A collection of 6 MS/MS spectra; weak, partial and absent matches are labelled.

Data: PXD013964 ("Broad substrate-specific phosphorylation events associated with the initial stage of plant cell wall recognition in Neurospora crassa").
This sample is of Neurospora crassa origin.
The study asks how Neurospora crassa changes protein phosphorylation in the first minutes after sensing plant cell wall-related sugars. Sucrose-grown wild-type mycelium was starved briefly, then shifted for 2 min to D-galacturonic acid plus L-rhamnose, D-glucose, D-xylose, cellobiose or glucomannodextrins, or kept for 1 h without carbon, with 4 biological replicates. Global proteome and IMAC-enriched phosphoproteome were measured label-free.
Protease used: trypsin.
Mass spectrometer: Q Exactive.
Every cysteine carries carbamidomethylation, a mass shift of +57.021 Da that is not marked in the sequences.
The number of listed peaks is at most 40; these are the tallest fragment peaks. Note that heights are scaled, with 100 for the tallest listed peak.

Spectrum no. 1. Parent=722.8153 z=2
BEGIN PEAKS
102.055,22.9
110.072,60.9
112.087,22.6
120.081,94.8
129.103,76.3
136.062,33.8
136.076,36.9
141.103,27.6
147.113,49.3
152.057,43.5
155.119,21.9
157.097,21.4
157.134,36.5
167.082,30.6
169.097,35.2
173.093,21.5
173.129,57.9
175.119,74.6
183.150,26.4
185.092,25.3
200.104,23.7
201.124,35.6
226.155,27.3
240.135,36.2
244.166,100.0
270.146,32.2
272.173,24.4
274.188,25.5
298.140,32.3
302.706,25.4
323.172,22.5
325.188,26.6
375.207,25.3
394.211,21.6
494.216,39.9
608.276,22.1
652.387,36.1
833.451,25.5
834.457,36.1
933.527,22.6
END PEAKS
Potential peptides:
1. SLS[Phospho]MNESQIMPK (0.50)
2. SLSMNES[Phospho]QIMPK (0.35)
Observed mass: 1443.616 Da
Ions assigned for the first candidate:
- imm E, 102.06
- y1-H2O, 129.10
- y1, 147.11
- a2, 173.13
- b2, 201.12
- y2-H2O, 226.16
- y2, 244.17
- b3-H3PO4, 270.15
- y3, 375.21

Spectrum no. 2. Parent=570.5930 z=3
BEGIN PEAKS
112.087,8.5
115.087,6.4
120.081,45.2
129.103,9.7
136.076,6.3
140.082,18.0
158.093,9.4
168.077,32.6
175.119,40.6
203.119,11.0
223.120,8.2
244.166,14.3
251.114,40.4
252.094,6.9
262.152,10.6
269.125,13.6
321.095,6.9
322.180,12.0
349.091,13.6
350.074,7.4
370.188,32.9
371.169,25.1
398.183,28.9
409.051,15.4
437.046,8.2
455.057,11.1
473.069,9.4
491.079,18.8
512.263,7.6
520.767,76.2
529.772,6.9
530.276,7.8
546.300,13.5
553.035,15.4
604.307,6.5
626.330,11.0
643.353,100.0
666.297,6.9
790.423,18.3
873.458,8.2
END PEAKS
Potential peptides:
1. ARS[Phospho]PPPTGFDSEVNR (0.50)
2. ARSPPPT[Phospho]GFDSEVNR (0.10)
Observed mass: 1708.757 Da
Ions assigned for the first candidate:
- imm R-NH3, 112.09
- imm F, 120.08
- y1-NH3, 158.09
- y1, 175.12
- y5, 604.31

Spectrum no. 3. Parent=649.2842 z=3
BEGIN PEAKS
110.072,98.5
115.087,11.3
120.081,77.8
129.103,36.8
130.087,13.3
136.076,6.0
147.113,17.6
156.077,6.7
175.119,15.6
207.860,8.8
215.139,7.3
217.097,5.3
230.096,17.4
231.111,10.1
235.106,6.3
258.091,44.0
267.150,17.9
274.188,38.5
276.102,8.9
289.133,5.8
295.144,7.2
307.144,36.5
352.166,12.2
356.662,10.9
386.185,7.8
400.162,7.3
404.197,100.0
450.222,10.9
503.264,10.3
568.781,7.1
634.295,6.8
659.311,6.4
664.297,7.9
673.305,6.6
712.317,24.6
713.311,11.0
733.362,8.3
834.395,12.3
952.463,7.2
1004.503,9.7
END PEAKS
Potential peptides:
1. FDHSRS[Phospho]PPNTSHVPCK (0.75)
2. FDHS[Phospho]RSPPNTSHVPCK (0.10)
Observed mass: 1944.831 Da
Ions assigned for the first candidate:
- imm H, 110.07
- imm F, 120.08
- y1-H2O, 129.10
- y1-NH3, 130.09
- y1, 147.11
- int PC-CO, 230.10
- a2, 235.11
- int PC, 258.09
- y2-H2O, 289.13
- y2, 307.14
- b6-H3PO4++, 356.66
- y3-H2O, 386.19
- b3, 400.16
- y3, 404.20
- y4, 503.26
- y10++, 568.78
- int PPNTSH, 634.30
- b12-H3PO4++, 673.31
- b6-H3PO4, 712.32

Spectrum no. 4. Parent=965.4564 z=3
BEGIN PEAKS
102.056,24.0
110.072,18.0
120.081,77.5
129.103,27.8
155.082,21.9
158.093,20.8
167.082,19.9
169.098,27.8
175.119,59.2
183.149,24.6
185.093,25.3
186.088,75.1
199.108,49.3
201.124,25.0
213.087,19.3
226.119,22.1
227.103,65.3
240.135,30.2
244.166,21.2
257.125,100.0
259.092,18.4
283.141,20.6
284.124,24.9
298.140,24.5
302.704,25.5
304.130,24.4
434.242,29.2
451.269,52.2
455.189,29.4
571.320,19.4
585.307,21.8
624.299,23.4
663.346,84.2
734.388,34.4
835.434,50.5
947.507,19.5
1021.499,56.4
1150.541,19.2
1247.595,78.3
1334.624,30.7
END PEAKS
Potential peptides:
1. NAAISGAPGPLS[Phospho]PSFLSPEGETAPDIYR (0.65)
2. NAAISGAPGPLSPS[Phospho]FLSPEGETAPDIYR (0.15)
3. NAAISGAPGPLSPSFLS[Phospho]PEGETAPDIYR (0.05)
Observed mass: 2893.347 Da
Ions assigned for the first candidate:
- imm E, 102.06
- imm F, 120.08
- int PG, 155.08
- a2, 158.09
- int PS-H2O, 167.08
- int AP, 169.10
- y1, 175.12
- int PS, 185.09
- b2, 186.09
- int PE-CO, 199.11
- int IS, 201.12
- int PD, 213.09
- int GAP, 226.12
- int PE, 227.10
- b3, 257.13
- int GAPG, 283.14
- int PEG, 284.12
- y3-NH3, 434.24
- y3, 451.27
- b7, 585.31
- y11++, 624.30
- y5, 663.35
- y6, 734.39
- y7, 835.43
- y9, 1021.50
- y10, 1150.54
- y11, 1247.60
- y12, 1334.62

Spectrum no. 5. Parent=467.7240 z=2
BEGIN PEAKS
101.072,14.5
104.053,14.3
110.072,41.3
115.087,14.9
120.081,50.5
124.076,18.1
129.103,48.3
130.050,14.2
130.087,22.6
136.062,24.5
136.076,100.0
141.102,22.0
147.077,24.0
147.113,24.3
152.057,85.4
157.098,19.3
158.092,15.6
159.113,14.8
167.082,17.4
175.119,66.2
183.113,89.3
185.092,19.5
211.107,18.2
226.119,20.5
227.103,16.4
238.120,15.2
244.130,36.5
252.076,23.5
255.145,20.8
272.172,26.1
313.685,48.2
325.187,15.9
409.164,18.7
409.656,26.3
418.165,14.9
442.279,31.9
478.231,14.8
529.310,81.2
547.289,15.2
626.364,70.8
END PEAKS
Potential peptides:
1. [Acetyl]-S[Phospho]VPSAVPR (0.99)
Explained intensity: 30%; Observed mass: 933.433 Da; Stretches of unproven order: S1-V2, A5-V6
Ions assigned:
- y1-NH3, 158.09
- y1, 175.12
- b2-H3PO4, 211.11
- y2-NH3, 255.15
- y2, 272.17
- y6++, 313.69
- y4, 442.28
- y5, 529.31
- y6, 626.36

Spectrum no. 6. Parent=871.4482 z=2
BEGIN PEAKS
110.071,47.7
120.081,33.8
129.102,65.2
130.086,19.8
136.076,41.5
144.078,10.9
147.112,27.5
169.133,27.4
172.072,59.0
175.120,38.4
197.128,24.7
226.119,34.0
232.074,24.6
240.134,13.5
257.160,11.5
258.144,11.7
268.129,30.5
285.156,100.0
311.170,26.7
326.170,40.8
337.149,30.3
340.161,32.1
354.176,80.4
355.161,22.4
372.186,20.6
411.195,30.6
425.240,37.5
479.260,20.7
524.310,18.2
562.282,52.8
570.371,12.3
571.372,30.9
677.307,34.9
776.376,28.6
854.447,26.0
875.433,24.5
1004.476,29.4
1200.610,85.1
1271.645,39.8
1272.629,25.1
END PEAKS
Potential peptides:
1. NGLSVAPVEVVDSEQAK (0.98)
Explained intensity: 67%; Observed mass: 1740.882 Da; Stretches of unproven order: N1-G2, P7-V8, S13-A16
Ions assigned:
- y1-H2O, 129.10
- y1-NH3, 130.09
- a2, 144.08
- y1, 147.11
- int PV-CO, 169.13
- b2, 172.07
- int PV, 197.13
- int GLS-H2O, 240.13
- a3, 257.16
- int GLS, 258.14
- b3-NH3, 268.13
- b3, 285.16
- int PVE, 326.17
- b4-H2O, 354.18
- b4-NH3, 355.16
- b4, 372.19
- int PVEV, 425.24
- int PVEVV, 524.31
- y5, 562.28
- y6, 677.31
- y7, 776.38
- y8, 875.43
- y9, 1004.48
- y11, 1200.61
- y12, 1271.65